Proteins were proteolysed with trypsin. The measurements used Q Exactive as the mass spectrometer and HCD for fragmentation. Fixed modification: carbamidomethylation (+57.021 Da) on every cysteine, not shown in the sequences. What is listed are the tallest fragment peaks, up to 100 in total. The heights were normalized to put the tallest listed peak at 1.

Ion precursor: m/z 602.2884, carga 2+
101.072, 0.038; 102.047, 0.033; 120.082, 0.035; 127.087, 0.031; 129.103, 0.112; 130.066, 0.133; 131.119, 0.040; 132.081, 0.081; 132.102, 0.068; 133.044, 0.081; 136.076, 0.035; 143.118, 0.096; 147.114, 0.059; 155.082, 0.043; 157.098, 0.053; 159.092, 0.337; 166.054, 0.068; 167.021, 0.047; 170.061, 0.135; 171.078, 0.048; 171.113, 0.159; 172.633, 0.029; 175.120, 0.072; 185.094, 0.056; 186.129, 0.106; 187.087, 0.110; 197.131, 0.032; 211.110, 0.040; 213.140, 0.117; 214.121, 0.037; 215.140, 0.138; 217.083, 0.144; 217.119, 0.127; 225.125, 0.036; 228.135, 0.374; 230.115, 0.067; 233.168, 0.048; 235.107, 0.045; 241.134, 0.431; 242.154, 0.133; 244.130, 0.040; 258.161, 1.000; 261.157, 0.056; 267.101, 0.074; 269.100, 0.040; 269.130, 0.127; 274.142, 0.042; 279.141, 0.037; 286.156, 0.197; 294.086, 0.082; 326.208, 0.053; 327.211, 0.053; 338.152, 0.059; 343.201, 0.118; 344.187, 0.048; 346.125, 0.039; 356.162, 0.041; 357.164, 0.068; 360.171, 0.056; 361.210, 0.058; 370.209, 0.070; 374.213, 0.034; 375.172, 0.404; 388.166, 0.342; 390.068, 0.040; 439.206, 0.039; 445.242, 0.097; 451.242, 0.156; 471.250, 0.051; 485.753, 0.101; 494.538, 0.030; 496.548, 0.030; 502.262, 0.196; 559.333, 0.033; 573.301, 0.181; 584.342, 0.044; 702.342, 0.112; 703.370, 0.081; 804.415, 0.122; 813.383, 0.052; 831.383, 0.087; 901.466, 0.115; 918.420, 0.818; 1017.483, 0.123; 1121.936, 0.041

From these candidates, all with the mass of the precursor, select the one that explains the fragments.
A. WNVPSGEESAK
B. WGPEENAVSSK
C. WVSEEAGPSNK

C fits best. A count of matched b and y ions gives 2 for A, 2 for B and 10 for C.

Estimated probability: 0.99
Interpreted peaks: y1-H2O 129.103, y1 147.114, imm. W 159.092, y2-NH3 244.130, a2 258.161, y2 261.157, b2 286.156, internal SEE 346.125, y4 445.242, y5 502.262, y6 573.301, y7 702.342, y8-H2O 813.383, y8 831.383, y9 918.420, y10 1017.483